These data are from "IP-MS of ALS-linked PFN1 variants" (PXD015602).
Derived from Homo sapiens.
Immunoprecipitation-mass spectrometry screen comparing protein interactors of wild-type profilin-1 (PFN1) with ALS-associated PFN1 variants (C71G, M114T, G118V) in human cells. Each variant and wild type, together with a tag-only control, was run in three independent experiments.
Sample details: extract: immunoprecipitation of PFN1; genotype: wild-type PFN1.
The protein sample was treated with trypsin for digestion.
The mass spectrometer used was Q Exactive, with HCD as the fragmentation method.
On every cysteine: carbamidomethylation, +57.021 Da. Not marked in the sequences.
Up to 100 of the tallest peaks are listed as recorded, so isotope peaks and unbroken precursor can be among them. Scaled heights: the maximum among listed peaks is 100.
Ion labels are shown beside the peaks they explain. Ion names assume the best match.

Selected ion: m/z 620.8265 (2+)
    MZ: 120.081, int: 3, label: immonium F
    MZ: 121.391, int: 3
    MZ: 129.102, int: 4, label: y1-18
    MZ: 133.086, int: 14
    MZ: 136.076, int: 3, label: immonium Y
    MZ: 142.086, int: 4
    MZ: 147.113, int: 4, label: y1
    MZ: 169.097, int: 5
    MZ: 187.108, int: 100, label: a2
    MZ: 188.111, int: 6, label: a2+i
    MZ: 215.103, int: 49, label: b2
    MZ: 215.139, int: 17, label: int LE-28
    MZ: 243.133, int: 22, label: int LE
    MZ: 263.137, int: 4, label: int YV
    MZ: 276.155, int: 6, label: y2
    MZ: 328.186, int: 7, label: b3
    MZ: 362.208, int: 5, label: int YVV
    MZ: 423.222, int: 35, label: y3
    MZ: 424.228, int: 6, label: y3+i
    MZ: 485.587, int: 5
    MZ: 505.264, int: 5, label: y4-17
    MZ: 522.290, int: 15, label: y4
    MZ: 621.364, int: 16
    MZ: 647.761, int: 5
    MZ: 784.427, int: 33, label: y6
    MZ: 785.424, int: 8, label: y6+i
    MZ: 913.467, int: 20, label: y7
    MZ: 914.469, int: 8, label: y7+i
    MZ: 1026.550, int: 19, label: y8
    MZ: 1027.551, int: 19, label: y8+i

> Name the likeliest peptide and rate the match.
DVLEYVVFEK 0.99

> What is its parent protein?
Large ribosomal subunit protein mL45 (MRPL45, Q9BRJ2), residues 241 to 250.

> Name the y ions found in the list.
y1, y2, y3, y4, y6, y7 and y8.